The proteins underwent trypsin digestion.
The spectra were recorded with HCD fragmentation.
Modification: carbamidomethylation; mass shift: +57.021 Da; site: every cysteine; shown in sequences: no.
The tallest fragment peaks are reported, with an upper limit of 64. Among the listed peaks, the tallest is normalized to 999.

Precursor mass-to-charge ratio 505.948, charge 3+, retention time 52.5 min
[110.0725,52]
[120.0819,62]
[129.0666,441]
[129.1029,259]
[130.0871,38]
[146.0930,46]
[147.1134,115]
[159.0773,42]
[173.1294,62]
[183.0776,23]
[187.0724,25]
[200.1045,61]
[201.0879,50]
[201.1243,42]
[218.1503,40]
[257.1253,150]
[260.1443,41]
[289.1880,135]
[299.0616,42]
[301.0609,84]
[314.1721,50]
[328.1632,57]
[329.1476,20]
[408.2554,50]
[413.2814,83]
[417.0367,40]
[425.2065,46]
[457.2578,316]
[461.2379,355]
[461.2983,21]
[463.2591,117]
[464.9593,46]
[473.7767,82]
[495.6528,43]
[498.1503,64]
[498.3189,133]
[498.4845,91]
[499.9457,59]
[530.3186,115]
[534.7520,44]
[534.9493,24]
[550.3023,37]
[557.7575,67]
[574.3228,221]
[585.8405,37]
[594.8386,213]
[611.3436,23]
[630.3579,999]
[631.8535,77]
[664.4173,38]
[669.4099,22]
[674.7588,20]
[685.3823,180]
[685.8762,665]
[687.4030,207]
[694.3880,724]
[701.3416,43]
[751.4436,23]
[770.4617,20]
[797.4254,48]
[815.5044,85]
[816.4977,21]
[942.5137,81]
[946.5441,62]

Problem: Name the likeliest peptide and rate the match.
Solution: GAQAELMKVQALEK - 99%

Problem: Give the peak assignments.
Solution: 147.11: y1 | 687.40: y6 | 815.50: y7 | 408.26: y7^2+ | 946.54: y8 | 473.78: y8^2+ | 530.32: y9^2+ | 594.84: y10^2+ | 630.36: y11^2+ | 694.39: y12^2+ | 463.26: y12^3+ | 129.07: b2 | 257.13: b3 | 328.16: b4 | 129.10: y1-18 | 130.09: y1-17 | 585.84: y10-18^2+ | 685.38: y12-18^2+ | 685.88: y12-17^2+ | 499.95: precursor-18^3+ | 183.08: AE-18 internal | 200.10: AQ internal | 201.09: AE internal | 260.14: MK internal | 314.17: AEL internal | 329.15: QAE internal